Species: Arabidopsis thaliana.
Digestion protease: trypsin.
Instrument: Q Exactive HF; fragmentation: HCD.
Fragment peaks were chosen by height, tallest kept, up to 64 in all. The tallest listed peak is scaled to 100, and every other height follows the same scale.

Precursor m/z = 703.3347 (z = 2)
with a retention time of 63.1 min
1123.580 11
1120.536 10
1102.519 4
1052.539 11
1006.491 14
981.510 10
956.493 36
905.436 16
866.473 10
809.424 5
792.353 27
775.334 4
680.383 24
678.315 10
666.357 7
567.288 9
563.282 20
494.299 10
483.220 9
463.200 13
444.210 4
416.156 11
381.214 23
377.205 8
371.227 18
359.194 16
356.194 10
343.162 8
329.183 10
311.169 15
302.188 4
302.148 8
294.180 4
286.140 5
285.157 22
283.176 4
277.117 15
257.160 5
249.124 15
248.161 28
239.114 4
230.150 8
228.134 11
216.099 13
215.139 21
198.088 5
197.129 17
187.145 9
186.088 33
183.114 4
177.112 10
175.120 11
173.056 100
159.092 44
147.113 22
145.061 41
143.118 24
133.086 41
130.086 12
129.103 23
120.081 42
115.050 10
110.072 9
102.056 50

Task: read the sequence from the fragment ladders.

Precursor m/z = 703.3347, charge = 2+, neutral mass = 1404.655 Da.

The y series is read from the C-terminus and starts from water plus a proton (19.018):
y1 147.113: +128.095 = K
y2 248.161: +101.048 = T
y3 377.205: +129.044 = E
y4 563.282: +186.077 = W
y5 678.315: +115.033 = D
y6 792.353: +114.038 = N
y7 905.436: +113.083 = L/I
y8 1006.491: +101.055 = T
y9 1120.536: +114.045 = N
MH+ exceeds the last y ion by 285.13, corresponding to a gap, perhaps E + R

b series, N-terminal residue first, counted from a proton (1.007):
b(n) 173.056: +172.049 = a gap, perhaps D + G
b(n) 286.140: +113.084 = L/I

Combined: [172.049 Da]LNTLNDWETK. These steps give only the mass of each gap. Each L may be isoleucine.

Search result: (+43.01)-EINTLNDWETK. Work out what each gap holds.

172.049 Da is (+43.01)-E, whose residues add up to 172.048.
The peptide's calculated mass is 1404.652 Da.

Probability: 90%
Peaks accounted for: imm. E = 102.06; y1-H2O = 129.10; y1-NH3 = 130.09; a1 = 145.06; y1 = 147.11; imm. W = 159.09; b1 = 173.06; y2-H2O = 230.15; y2 = 248.16; b2 = 286.14; INT-H2O internal = 311.17; INT internal = 329.18; LND internal = 343.16; y3-H2O = 359.19; y3 = 377.21; NDW internal = 416.16; TLND internal = 444.21; b4-H2O = 483.22; y4 = 563.28; y5 = 678.32; y6-NH3 = 775.33; y6 = 792.35; y7 = 905.44; y8 = 1006.49; y9-H2O = 1102.52; y9 = 1120.54